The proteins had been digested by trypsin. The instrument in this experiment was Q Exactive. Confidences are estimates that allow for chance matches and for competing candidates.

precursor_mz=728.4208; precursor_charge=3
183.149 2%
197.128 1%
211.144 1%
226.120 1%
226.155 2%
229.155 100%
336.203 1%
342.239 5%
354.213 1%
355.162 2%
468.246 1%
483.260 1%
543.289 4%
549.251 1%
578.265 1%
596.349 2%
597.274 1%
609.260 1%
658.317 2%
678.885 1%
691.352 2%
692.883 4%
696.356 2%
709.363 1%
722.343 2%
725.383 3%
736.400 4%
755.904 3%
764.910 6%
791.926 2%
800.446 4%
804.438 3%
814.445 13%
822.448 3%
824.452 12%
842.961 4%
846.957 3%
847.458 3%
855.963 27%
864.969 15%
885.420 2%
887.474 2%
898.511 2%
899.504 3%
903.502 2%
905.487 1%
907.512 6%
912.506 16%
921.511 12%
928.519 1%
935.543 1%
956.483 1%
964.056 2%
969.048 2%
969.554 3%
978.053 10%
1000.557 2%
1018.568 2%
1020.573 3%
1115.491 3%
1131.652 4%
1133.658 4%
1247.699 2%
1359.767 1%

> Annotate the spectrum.
y2 229.155, y3 342.239, b2 226.155, b3 354.213, b4 483.260, b6 725.383, b7 824.452, b8 921.511, b9 1020.573, b10 1133.658, b12 1247.699, b13++ 692.883, b14++ 736.400, b15++ 764.910, b16++ 814.445, b17++ 864.969, b19++ 978.053, y2-H2O 211.144, b3-H2O 336.203, b8-H2O 903.502, b15-H2O++ 755.904, b17-H2O++ 855.963, b18-H2O++ 912.506, b19-H2O++ 969.048, internal VP 197.128, internal PQ 226.120, internal PQE 355.162, internal PQEI 468.246, internal PQEIEV 696.356, b19-H2O++ isotope 969.554

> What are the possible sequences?
KPQEIEVPVIGGHSGVTILPL
ID confidence: 99%

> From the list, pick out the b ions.
b2, b3, b4, b6, b7, b8, b9, b10, b12, b13, b14, b15, b16, b17 and b19.

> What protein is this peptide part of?
Malate dehydrogenase (mdh, Q7MYW9), residues 165 to 185.